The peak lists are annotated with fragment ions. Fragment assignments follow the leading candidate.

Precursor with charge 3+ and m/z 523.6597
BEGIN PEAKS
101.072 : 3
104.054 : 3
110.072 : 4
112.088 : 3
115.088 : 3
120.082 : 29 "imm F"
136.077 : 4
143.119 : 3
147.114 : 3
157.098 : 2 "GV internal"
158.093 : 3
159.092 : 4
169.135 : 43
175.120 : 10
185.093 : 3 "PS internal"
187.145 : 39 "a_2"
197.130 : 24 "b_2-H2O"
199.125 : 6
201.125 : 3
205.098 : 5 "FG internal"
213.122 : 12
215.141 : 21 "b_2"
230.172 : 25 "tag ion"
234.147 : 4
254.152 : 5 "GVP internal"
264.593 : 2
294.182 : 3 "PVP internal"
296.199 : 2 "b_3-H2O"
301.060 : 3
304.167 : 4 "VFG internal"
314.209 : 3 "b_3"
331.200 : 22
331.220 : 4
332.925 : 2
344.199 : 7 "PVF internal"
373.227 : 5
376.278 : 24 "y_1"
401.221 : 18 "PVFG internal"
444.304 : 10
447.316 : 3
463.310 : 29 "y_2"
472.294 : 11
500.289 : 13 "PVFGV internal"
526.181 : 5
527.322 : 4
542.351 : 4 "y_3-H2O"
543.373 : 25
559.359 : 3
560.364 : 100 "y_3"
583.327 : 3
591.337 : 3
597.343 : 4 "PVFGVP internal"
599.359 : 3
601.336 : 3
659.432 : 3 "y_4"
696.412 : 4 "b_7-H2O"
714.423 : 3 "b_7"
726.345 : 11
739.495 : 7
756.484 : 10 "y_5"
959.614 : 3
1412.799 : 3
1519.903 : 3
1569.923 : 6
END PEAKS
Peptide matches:
- TIVPVFGVPVPSK(tmt) (confidence 99%)
Mods: a TMT 6/10/11-plex tag on K13
Formula: C73[13C]4H126N15[15N]O18
Monoisotopic mass: 1567.9541 Da
Mass error: +2.0 ppm
Cleavages seen: 8 of 12
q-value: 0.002
Source protein: N5-carboxyaminoimidazole ribonucleotide mutase (purE, Q0KE52)
Species: Cupriavidus necator
Observed mass: 1567.957 Da
Residues whose order the peaks leave open: T1-I2, P4-G7

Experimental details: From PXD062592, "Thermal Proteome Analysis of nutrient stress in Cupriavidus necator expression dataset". This sample is of Cupriavidus necator H16 origin. Sample details: strain: H16; material: cells. enzyme=trypsin. Source instrument: Q Exactive. The peak lists were processed by MaxQuant, which moves fragments of known charge to their 1+ m/z.